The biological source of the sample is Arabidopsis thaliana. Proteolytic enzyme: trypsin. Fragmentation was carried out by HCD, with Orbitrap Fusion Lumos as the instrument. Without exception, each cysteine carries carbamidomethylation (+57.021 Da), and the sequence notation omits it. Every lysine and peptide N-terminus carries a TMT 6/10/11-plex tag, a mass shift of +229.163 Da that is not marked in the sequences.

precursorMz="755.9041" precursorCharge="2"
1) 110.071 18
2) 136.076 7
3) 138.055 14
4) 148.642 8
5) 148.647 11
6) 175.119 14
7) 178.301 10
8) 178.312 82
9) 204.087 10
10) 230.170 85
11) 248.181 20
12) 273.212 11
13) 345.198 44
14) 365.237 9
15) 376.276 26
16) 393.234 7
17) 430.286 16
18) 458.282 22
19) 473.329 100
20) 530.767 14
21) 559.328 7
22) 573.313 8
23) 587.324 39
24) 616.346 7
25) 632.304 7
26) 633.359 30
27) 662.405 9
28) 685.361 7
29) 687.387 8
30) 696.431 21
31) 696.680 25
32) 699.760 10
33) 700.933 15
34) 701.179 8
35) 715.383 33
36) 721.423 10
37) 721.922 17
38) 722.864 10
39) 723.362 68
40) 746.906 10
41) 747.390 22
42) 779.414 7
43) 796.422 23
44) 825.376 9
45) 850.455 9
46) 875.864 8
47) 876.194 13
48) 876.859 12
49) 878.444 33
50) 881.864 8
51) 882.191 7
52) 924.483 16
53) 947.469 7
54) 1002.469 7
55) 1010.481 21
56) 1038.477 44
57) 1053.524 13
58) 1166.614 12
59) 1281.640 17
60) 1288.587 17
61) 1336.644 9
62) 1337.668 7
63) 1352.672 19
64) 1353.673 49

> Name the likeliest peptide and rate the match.
DLEQYCPK, secure

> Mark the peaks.
m/z 136.08: immonium Y
m/z 230.17: cleaved tag
m/z 345.20: b1
m/z 376.28: y1
m/z 430.29: a2
m/z 458.28: b2
m/z 473.33: y2
m/z 559.33: a3
m/z 587.32: b3
m/z 633.36: y3
m/z 687.39: a4
m/z 715.38: b4
m/z 747.39: p-NH3^2
m/z 796.42: y4
m/z 850.46: a5
m/z 878.44: b5
m/z 924.48: y5
m/z 1010.48: a6
m/z 1038.48: b6
m/z 1053.52: y6
m/z 1166.61: y7

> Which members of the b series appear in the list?
b1, b2, b3, b4, b5 and b6.

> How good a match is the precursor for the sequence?
From the calculated m/z, 755.9024, an error of +2.2 ppm follows.

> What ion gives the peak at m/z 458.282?
m/z: 458.282 | Ion: b2 | Description: the first 2 residues (DL), charge 1+